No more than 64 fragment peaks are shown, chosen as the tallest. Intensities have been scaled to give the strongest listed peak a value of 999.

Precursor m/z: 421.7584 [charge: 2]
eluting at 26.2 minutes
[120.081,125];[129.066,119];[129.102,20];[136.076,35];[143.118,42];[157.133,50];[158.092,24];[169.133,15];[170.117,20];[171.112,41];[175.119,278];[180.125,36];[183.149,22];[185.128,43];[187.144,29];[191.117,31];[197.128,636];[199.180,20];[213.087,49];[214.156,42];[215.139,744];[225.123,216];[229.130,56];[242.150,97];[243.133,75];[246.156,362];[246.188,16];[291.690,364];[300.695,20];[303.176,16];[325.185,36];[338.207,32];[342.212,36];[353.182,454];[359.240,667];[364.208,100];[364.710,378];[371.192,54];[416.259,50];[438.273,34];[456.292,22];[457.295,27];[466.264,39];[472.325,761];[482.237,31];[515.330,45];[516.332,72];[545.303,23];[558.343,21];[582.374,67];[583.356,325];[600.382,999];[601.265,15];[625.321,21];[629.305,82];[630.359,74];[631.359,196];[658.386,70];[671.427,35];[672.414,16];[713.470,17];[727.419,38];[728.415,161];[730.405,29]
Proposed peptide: EIQILAR
Probability: 0.99
Competing matches: none
Chemical formula: C37H67N11O11
Matched intensity: 62%
Backbone bonds with an ion: 6 of 6
Residues whose order the peaks leave open: none
Peak labels:
int(LA-CO)	157.133
y1-NH3	158.092
y1	175.119
int(LA)	185.128
int(IQ-CO)	214.156
a2	215.139
b2-H2O	225.123
y2-NH3	229.130
int(IQ)	242.150
b2	243.133
y2	246.156
y5^2	300.695
y3-NH3	342.212
b3-H2O	353.182
y3	359.240
b3	371.192
b4-H2O	466.264
y4	472.325
y5-NH3	583.356
y5	600.382
y6	713.470

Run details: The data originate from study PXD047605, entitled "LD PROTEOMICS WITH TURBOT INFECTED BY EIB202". Derived from Scophthalmus maximus. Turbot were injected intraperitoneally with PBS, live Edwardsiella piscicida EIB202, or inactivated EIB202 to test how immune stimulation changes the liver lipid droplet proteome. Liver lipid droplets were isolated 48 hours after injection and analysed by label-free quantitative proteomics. Recorded for this sample: material: liver lipid droplets; time: 48 hours post-injection; treatment: PBS injection (control). Cleavage enzyme: trypsin. Fragment spectra were generated by HCD and measured on Q Exactive HF.